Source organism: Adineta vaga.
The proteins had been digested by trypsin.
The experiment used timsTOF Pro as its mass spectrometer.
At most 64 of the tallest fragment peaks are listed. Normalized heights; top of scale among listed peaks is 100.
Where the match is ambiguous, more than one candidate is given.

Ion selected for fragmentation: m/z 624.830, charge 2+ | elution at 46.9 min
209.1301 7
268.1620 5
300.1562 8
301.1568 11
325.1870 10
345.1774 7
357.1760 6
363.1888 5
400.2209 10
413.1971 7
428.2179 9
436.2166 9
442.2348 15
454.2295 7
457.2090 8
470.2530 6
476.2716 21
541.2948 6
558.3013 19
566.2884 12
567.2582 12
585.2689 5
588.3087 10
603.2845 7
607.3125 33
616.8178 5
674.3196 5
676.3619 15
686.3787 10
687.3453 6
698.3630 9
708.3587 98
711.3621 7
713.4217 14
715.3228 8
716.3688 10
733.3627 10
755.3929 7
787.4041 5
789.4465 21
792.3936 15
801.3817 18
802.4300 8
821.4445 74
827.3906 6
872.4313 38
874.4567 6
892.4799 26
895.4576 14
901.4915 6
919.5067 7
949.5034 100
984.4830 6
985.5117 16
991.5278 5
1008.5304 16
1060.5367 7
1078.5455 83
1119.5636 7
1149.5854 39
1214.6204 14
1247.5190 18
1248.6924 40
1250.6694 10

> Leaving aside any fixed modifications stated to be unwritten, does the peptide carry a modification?
No, nothing to report.

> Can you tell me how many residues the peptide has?
Length: 12 residues.

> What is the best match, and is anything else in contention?
VAEGALTMIESK - firm

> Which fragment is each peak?
300.16 b3, 345.18 y3-H2O, 357.18 b4, 363.19 y3, 400.22 a5, 428.22 b5, 476.27 y4, 541.29 b6, 566.29 y11-H2O++, 607.31 y5, 708.36 y6, 821.44 y7, 892.48 y8, 949.50 y9, 1060.54 y10-H2O, 1078.55 y10, 1149.59 y11